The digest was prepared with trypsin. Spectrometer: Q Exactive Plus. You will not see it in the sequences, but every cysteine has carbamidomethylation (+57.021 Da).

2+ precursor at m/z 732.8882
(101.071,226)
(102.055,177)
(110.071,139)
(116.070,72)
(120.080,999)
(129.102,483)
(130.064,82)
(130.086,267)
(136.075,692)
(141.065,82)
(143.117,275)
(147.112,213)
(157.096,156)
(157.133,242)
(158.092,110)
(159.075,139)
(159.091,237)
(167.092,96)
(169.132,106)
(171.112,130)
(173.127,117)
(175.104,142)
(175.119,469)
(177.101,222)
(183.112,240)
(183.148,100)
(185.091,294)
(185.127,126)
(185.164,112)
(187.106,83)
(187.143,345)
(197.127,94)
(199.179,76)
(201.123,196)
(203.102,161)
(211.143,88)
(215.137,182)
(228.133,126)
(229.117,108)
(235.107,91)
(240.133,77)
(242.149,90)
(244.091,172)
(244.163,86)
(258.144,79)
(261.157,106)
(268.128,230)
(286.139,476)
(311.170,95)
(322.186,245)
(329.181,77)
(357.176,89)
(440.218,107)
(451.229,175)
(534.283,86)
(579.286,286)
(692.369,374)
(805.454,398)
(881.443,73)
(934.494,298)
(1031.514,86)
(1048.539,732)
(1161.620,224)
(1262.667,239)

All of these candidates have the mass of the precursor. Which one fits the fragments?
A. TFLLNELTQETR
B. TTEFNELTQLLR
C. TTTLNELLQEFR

Selected: C, TTTLNELLQEFR.

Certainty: high, 99%
Ions assigned:
- 101.071: imm. Q
- 102.055: imm. E
- 120.080: imm. F
- 158.092: y1-NH3
- 175.119: y1
- 185.091: b2-H2O
- 187.143: int. TL-CO
- 197.127: int. TL-H2O
- 203.102: b2
- 215.137: int. TL
- 228.133: int. LN
- 242.149: int. LQ
- 244.091: int. NE
- 286.139: b3-H2O
- 311.170: int. TLN-H2O
- 322.186: y2
- 329.181: int. TLN
- 357.176: int. LNE
- 451.229: y3
- 579.286: y4
- 692.369: y5
- 805.454: y6
- 934.494: y7
- 1031.514: y8-NH3
- 1048.539: y8
- 1161.620: y9
- 1262.667: y10